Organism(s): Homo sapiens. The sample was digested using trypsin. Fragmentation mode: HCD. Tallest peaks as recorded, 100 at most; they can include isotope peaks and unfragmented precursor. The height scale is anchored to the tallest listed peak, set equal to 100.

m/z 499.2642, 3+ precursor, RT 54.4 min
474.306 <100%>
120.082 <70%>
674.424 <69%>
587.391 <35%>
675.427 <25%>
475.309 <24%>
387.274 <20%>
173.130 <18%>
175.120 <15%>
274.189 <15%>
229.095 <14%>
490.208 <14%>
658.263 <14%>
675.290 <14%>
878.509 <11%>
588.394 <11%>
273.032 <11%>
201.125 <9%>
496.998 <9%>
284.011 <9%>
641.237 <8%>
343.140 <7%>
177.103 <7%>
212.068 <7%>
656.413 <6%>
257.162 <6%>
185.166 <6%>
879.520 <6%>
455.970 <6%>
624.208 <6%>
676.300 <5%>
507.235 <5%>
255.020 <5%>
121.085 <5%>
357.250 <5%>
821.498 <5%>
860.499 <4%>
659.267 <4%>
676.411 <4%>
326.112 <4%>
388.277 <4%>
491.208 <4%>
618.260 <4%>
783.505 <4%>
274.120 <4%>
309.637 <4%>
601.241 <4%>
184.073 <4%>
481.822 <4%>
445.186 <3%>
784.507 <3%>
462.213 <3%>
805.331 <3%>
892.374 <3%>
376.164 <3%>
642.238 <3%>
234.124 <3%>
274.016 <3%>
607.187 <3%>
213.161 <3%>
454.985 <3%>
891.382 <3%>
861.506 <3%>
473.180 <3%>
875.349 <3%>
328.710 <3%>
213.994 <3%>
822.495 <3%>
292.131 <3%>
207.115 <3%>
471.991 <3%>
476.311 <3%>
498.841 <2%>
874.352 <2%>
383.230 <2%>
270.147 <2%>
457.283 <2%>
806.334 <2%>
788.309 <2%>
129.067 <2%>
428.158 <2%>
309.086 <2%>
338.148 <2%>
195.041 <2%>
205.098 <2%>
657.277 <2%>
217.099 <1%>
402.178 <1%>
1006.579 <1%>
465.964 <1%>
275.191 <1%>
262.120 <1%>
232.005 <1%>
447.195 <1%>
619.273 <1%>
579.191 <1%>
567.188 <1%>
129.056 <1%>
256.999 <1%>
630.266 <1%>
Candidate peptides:
1. NNNFQGFSLSIVR [almost certain]
Modifications: none
Error: +8.6 ppm
Protein match: Dual specificity tyrosine-phosphorylation-regulated kinase 4 (DYRK4, Q9NR20)
Organism: Homo sapiens
Labelled peaks:
- 474.306: y4
- 120.082: immonium F
- 674.424: y6
- 587.391: y5
- 675.427: y6 iso1
- 475.309: y4 iso1
- 387.274: y3
- 173.130: internal-SL-28
- 175.120: y1
- 274.189: y2
- 229.095: b2
- 490.208: b4
- 658.263: b6-17
- 675.290: b6
- 878.509: y8
- 588.394: y5 iso1
- 201.125: internal-SL
- 343.140: b3
- 177.103: internal-GF-28
- 212.068: b2-17
- 656.413: y6-18
- 257.162: y2-17
- 185.166: internal-IV-28
- 879.520: y8 iso1
- 121.085: immonium F iso1
- 821.498: y7
- 860.499: y8-18
- 659.267: b6-17 iso1
- 326.112: b3-17
- 388.277: y3 iso1
- 491.208: b4 iso1
- 274.120: internal-GFS-18
- 601.241: b5-17
- 462.213: a4
- 805.331: b7-17
- 376.164: internal-NNF
- 234.124: internal-NF-28
- 213.161: internal-IV
- 891.382: b8-18
- 861.506: y8-18 iso1
- 473.180: b4-17
- 328.710: y6-18(2+)
- 822.495: y7 iso1
- 292.131: internal-GFS
- 476.311: y4 iso2
- 457.283: y4-17
- 806.334: b7-17 iso1
- 205.098: internal-GF
- 657.277: b6-18
- 1006.579: y9
- 275.191: y2 iso1
- 262.120: internal-NF